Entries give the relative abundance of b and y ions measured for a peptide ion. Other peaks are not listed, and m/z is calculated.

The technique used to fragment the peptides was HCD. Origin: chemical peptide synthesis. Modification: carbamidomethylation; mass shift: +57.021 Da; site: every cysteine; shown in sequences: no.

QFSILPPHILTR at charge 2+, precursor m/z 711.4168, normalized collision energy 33
Mz=175.119 int=64 ion=y1+
Mz=276.134 int=102 ion=b2+
Mz=276.167 int=21 ion=y2+
Mz=363.166 int=84 ion=b3+
Mz=368.727 int=18 ion=y6++
Mz=389.251 int=23 ion=y3+
Mz=417.253 int=136 ion=y7++
Mz=476.250 int=33 ion=b4+
Mz=502.335 int=18 ion=y4+
Mz=589.334 int=8 ion=b5+
Mz=639.394 int=24 ion=y5+
Mz=736.446 int=89 ion=y6+
Mz=833.499 int=1000 ion=y7+
Mz=946.583 int=217 ion=y8+
Mz=1059.667 int=61 ion=y9+
Mz=1146.699 int=245 ion=y10+
Mz=1293.768 int=19 ion=y11+

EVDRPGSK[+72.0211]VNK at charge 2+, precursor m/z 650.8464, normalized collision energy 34
Mz=147.113 int=360 ion=y1+
Mz=229.118 int=74 ion=b2+
Mz=261.156 int=918 ion=y2+
Mz=344.145 int=11 ion=b3+
Mz=360.224 int=189 ion=y3+
Mz=401.227 int=41 ion=y7++
Mz=471.238 int=173 ion=b8++
Mz=479.277 int=400 ion=y8++
Mz=500.246 int=341 ion=b4+
Mz=520.772 int=47 ion=b9++
Mz=536.791 int=68 ion=y9++
Mz=560.340 int=51 ion=y4+
Mz=577.794 int=20 ion=b10++
Mz=586.325 int=166 ion=y10++
Mz=597.299 int=10 ion=b5+
Mz=647.372 int=33 ion=y5+
Mz=654.321 int=52 ion=b6+
Mz=704.394 int=27 ion=y6+
Mz=741.353 int=163 ion=b7+
Mz=801.446 int=370 ion=y7+
Mz=941.469 int=729 ion=b8+
Mz=957.548 int=51 ion=y8+
Mz=1040.537 int=1000 ion=b9+
Mz=1072.575 int=146 ion=y9+
Mz=1154.580 int=568 ion=b10+

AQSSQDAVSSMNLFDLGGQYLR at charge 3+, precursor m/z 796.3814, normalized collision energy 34
Mz=175.119 int=271 ion=y1+
Mz=200.103 int=270 ion=b2+
Mz=287.135 int=64 ion=b3+
Mz=288.203 int=89 ion=y2+
Mz=374.167 int=33 ion=b4+
Mz=403.730 int=19 ion=y7++
Mz=451.266 int=84 ion=y3+
Mz=502.226 int=42 ion=b5+
Mz=579.325 int=49 ion=y4+
Mz=617.253 int=76 ion=b6+
Mz=636.346 int=254 ion=y5+
Mz=688.290 int=105 ion=b7+
Mz=693.368 int=1000 ion=y6+
Mz=787.358 int=145 ion=b8+
Mz=806.452 int=644 ion=y7+
Mz=921.479 int=730 ion=y8+
Mz=961.422 int=43 ion=b10+
Mz=1068.547 int=661 ion=y9+
Mz=1181.631 int=119 ion=y10+
Mz=1206.505 int=31 ion=b12+
Mz=1295.674 int=125 ion=y11+
Mz=1319.590 int=19 ion=b13+
Mz=1426.715 int=24 ion=y12+
Mz=1600.779 int=24 ion=y14+

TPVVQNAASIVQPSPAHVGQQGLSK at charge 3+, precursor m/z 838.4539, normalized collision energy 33
Mz=147.113 int=70 ion=y1+
Mz=199.108 int=222 ion=b2+
Mz=234.145 int=146 ion=y2+
Mz=298.176 int=444 ion=b3+
Mz=347.229 int=22 ion=y3+
Mz=397.245 int=224 ion=b4+
Mz=404.250 int=85 ion=y4+
Mz=477.262 int=72 ion=y9++
Mz=512.780 int=11 ion=y10++
Mz=525.303 int=87 ion=b5+
Mz=532.309 int=36 ion=y5+
Mz=561.307 int=183 ion=y11++
Mz=604.823 int=49 ion=y12++
Mz=639.346 int=81 ion=b6+
Mz=653.349 int=231 ion=y13++
Mz=660.367 int=26 ion=y6+
Mz=710.383 int=112 ion=b7+
Mz=717.378 int=312 ion=y14++
Mz=717.389 int=312 ion=y7+
Mz=766.913 int=48 ion=y15++
Mz=781.420 int=105 ion=b8+
Mz=816.457 int=202 ion=y8+
Mz=823.455 int=23 ion=y16++
Mz=866.971 int=50 ion=y17++
Mz=868.452 int=106 ion=b9+
Mz=902.489 int=46 ion=y18++
Mz=938.008 int=27 ion=y19++
Mz=953.516 int=175 ion=y9+
Mz=981.536 int=74 ion=b10+
Mz=995.029 int=53 ion=y20++
Mz=1024.553 int=47 ion=y10+
Mz=1059.059 int=40 ion=y21++
Mz=1080.605 int=41 ion=b11+
Mz=1108.593 int=43 ion=y22++
Mz=1121.606 int=401 ion=y11+
Mz=1208.638 int=139 ion=y12+
Mz=1305.691 int=1000 ion=y13+
Mz=1392.748 int=14 ion=b14+
Mz=1433.750 int=45 ion=y14+
Mz=1532.818 int=124 ion=y15+
Mz=1645.902 int=15 ion=y16+
Mz=1732.934 int=34 ion=y17+

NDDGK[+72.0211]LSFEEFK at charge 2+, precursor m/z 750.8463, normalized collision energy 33
Mz=147.113 int=500 ion=y1+
Mz=230.077 int=113 ion=b2+
Mz=294.181 int=100 ion=y2+
Mz=423.224 int=1000 ion=y3+
Mz=552.266 int=591 ion=y4+
Mz=699.335 int=531 ion=y5+
Mz=786.367 int=509 ion=y6+

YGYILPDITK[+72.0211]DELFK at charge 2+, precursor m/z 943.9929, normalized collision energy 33
Mz=147.113 int=74 ion=y1+
Mz=221.092 int=250 ion=b2+
Mz=294.181 int=81 ion=y2+
Mz=384.155 int=729 ion=b3+
Mz=407.265 int=42 ion=y3+
Mz=497.239 int=151 ion=b4+
Mz=536.308 int=90 ion=y4+
Mz=610.324 int=23 ion=b5+
Mz=639.335 int=114 ion=y10++
Mz=651.335 int=145 ion=y5+
Mz=752.419 int=90 ion=y12++
Mz=851.451 int=114 ion=y6+
Mz=952.499 int=171 ion=y7+
Mz=1065.583 int=161 ion=y8+
Mz=1180.610 int=88 ion=y9+
Mz=1277.662 int=1000 ion=y10+
Mz=1390.746 int=181 ion=y11+
Mz=1503.830 int=38 ion=y12+

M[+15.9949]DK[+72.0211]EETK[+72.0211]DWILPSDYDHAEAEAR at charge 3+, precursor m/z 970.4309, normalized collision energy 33
Mz=175.119 int=313 ion=y1+
Mz=246.156 int=165 ion=y2+
Mz=446.236 int=116 ion=y4+
Mz=463.186 int=317 ion=b3+
Mz=575.278 int=119 ion=y5+
Mz=592.228 int=99 ion=b4+
Mz=646.315 int=154 ion=y6+
Mz=680.792 int=701 ion=y12++
Mz=737.334 int=245 ion=y13++
Mz=783.374 int=402 ion=y7+
Mz=1137.462 int=115 ion=b8+
Mz=1263.524 int=122 ion=y11+
Mz=1360.576 int=1000 ion=y12+
Mz=1473.661 int=233 ion=y13+

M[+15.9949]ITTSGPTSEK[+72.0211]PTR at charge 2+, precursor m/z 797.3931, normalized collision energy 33
Mz=175.119 int=360 ion=y1+
Mz=261.127 int=1000 ion=b2+
Mz=362.174 int=443 ion=b3+
Mz=373.219 int=574 ion=y3+
Mz=494.259 int=68 ion=y8++
Mz=550.254 int=55 ion=b5+
Mz=573.336 int=366 ion=y4+
Mz=702.378 int=113 ion=y5+
Mz=789.410 int=172 ion=y6+
Mz=987.511 int=617 ion=y8+
Mz=1044.532 int=650 ion=y9+
Mz=1131.564 int=549 ion=y10+
Mz=1232.612 int=512 ion=y11+
Mz=1333.659 int=536 ion=y12+

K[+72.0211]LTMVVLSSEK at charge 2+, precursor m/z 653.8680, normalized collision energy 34
Mz=147.113 int=288 ion=y1+
Mz=276.155 int=34 ion=y2+
Mz=314.207 int=271 ion=b2+
Mz=363.187 int=101 ion=y3+
Mz=415.255 int=282 ion=b3+
Mz=450.219 int=316 ion=y4+
Mz=546.296 int=67 ion=b4+
Mz=563.304 int=318 ion=y5+
Mz=645.364 int=146 ion=b5+
Mz=662.372 int=241 ion=y6+
Mz=761.440 int=202 ion=y7+
Mz=892.481 int=260 ion=y8+
Mz=993.529 int=1000 ion=y9+
Mz=1106.613 int=185 ion=y10+

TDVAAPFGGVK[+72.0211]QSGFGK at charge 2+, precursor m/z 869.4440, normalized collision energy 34
Mz=147.113 int=1000 ion=y1+
Mz=204.134 int=337 ion=y2+
Mz=217.082 int=214 ion=b2+
Mz=316.150 int=322 ion=b3+
Mz=387.187 int=366 ion=b4+
Mz=408.224 int=404 ion=y4+
Mz=495.256 int=269 ion=y5+
Mz=1036.542 int=274 ion=y10+

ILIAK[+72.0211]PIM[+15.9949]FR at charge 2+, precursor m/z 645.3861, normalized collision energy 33
Mz=175.119 int=71 ion=y1+
Mz=227.175 int=658 ion=b2+
Mz=322.187 int=26 ion=y2+
Mz=340.183 int=29 ion=y5++
Mz=340.259 int=108 ion=b3+
Mz=411.297 int=49 ion=b4+
Mz=440.241 int=129 ion=y6++
Mz=469.223 int=21 ion=y3+
Mz=475.760 int=14 ion=y7++
Mz=532.302 int=16 ion=y8++
Mz=582.307 int=21 ion=y4+
Mz=611.413 int=10 ion=b5+
Mz=679.360 int=1000 ion=y5+
Mz=879.476 int=221 ion=y6+
Mz=950.513 int=493 ion=y7+
Mz=1063.597 int=272 ion=y8+
Mz=1176.681 int=23 ion=y9+

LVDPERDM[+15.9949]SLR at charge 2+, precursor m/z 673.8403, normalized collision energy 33
Mz=175.119 int=320 ion=y1+
Mz=213.160 int=81 ion=b2+
Mz=288.203 int=47 ion=y2+
Mz=328.187 int=30 ion=b3+
Mz=375.235 int=21 ion=y3+
Mz=397.203 int=74 ion=y6++
Mz=510.251 int=1000 ion=y8++
Mz=522.270 int=102 ion=y4+
Mz=567.764 int=34 ion=y9++
Mz=637.297 int=40 ion=y5+
Mz=825.410 int=166 ion=b7+
Mz=1172.562 int=29 ion=b10+